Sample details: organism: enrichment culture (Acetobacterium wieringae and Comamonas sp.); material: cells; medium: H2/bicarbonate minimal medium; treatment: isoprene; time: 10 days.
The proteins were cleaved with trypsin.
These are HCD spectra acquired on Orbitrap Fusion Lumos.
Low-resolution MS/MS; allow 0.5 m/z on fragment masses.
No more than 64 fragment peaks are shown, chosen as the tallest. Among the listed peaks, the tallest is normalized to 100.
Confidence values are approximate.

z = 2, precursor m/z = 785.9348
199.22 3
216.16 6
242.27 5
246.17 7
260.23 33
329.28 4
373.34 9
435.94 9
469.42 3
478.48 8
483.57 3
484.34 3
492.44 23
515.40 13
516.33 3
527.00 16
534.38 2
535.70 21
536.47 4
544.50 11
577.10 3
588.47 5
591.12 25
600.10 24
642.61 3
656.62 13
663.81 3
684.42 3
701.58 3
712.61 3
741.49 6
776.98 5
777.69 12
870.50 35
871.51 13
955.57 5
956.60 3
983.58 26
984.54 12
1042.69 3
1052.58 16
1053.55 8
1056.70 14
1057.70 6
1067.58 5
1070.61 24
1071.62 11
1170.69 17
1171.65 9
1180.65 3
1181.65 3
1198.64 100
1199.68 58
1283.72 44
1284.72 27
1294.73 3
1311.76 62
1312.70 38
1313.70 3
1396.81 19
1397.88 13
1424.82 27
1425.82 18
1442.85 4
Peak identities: [(260.23, "y2"), (373.34, "y3"), (588.47, "y5"), (701.58, "y6"), (1056.70, "y9"), (246.17, "b2"), (515.40, "b4"), (741.49, "b6"), (870.50, "b7"), (435.94, "b7(2+)"), (983.58, "b8"), (492.44, "b8(2+)"), (1070.61, "b9"), (1198.64, "b10"), (600.10, "b10(2+)"), (1311.76, "b11"), (656.62, "b11(2+)"), (1424.82, "b12"), (242.27, "y2-H2O"), (684.42, "y6-NH3"), (1052.58, "b9-H2O"), (1180.65, "b10-H2O"), (1294.73, "b11-NH3"), (955.57, "a8"), (1042.69, "a9"), (1170.69, "a10"), (1283.72, "a11"), (1396.81, "a12"), (776.98, "precursor-H2O(2+)"), (516.33, "b4 13C"), (871.51, "b7 13C"), (984.54, "b8 13C"), (1057.70, "y9 13C"), (1071.62, "b9 13C"), (1199.68, "b10 13C"), (1312.70, "b11 13C"), (1425.82, "b12 13C")]
Putative peptide: MNLRPEEISQIIK, probability 0.99
Modified residues: none; Formula: C68H119N19O21S; Theoretical neutral mass: 1569.8549 Da; Error: +0.1 ppm; Backbone bonds with an ion: 9 of 12; Observed mass: 1569.855 Da; Residues whose order the peaks leave open: M1-N2, L3-R4, P5-E6